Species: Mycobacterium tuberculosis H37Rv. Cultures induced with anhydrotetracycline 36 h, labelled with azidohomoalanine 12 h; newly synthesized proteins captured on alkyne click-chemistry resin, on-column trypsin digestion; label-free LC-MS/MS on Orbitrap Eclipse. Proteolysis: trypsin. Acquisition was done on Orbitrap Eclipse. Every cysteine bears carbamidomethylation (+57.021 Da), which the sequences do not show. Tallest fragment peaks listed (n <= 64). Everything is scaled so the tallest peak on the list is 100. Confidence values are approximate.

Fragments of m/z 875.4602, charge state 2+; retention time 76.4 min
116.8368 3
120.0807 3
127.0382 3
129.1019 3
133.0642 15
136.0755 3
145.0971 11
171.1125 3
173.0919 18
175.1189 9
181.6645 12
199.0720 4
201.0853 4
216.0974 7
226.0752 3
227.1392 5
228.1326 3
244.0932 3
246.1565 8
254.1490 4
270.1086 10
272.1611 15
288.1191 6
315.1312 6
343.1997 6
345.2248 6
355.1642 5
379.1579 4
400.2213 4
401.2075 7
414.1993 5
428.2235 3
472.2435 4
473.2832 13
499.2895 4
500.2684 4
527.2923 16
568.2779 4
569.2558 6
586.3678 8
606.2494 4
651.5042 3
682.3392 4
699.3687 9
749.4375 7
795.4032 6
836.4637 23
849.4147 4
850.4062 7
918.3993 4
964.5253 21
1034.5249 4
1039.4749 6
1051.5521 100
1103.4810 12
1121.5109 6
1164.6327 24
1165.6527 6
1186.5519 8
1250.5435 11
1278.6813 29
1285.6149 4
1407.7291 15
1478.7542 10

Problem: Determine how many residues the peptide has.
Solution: The peptide has 16 residues.

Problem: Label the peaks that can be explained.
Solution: 175.1189 -> y1 +R, 246.1565 -> y2 +A, 345.2248 -> y3 +V, 473.2832 -> y4 +Q, 586.3678 -> y5 +I, 749.4375 -> y6 +Y, 836.4637 -> y7 +S, 964.5253 -> y8 +Q, 1051.5521 -> y9 +S, 1164.6327 -> y10 +I, 1278.6813 -> y11 +N, 1407.7291 -> y12 +E, 1478.7542 -> y13 +A, 173.0919 -> b2 +TA, 272.1611 -> b3 +V, 343.1997 -> b4 +A, 472.2435 -> b5 +E, 699.3687 -> b7 +NI, 1034.5249 -> y9-NH3, 254.1490 -> b3-H2O, 568.2779 -> b6-H2O, 569.2558 -> b6-NH3, 682.3392 -> b7-NH3, 145.0971 -> a2, 171.1125 -> int(AV), 201.0853 -> int(AE), 216.0974 -> int(SQ), 228.1326 -> int(NI), 244.0932 -> int(EN), 315.1312 -> int(AEN), 414.1993 -> int(VAEN), 136.0755 -> immonium Y

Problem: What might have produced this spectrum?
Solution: TAVAENISQSYIQVAR (confidence 0.99)

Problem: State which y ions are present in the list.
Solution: y1, y2, y3, y4, y5, y6, y7, y8, y9, y10, y11, y12 and y13.

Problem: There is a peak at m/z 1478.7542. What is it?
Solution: m/z 1478.7542, ion y13, the last 13 residues (AENISQSYIQVAR), charge 1+.